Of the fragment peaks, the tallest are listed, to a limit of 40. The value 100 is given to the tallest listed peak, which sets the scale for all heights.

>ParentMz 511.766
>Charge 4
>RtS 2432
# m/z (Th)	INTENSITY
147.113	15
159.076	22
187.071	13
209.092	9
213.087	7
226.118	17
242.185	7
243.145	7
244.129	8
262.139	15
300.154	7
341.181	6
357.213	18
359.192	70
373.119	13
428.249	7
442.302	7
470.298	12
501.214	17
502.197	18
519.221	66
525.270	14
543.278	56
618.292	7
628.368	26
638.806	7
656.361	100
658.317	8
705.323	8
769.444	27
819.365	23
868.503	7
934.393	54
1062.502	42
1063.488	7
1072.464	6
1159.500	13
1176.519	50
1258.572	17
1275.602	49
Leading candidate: DALKDIIVNKDNSVC[Carbamidomethyl]PDK 99%
Modifications: carbamidomethylation on C15 | Formula: C86H146N24O31S | Calculated mass: 2043.0307 Da | Intensity explained: 88% | Cleavages seen: 15 of 17 | Protein's organism: Sordaria macrospora | Neutral mass: 2043.035 Da | Residues whose order the peaks leave open: D1-A2, N9-K10
Identified fragments: y(1) = 147.113, a(2) = 159.076, b(2) = 187.071, int. PD = 213.087, int. LK = 242.185, int. NK = 243.145, y(2)-H2O = 244.129, y(2) = 262.139, b(3) = 300.154, y(3)-H2O = 341.181, int. LKD = 357.213, y(3) = 359.192, int. C[Carbamidomethyl]PD = 373.119, b(4) = 428.249, int. LKDI = 470.298, y(4)-H2O = 501.214, y(4)-NH3 = 502.197, y(4) = 519.221, b(5)-H2O = 525.270, b(5) = 543.278, y(5) = 618.292, a(6) = 628.368, b(6) = 656.361, y(6) = 705.323, b(7) = 769.444, y(7) = 819.365, y(8) = 934.393, y(10)-NH3 = 1159.500, y(10) = 1176.519, y(11)-NH3 = 1258.572, y(11) = 1275.602

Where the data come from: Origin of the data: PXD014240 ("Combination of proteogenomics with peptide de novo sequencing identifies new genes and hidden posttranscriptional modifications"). Sample organism: Sordaria macrospora. Recorded for this sample: strain: R19027 (wild type); genotype: wild type; genome: PRJNA391581; material: mycelium; time: 7 days; medium: BMM liquid medium; method: trypsin digestion, pH 8. The proteins had been digested by trypsin.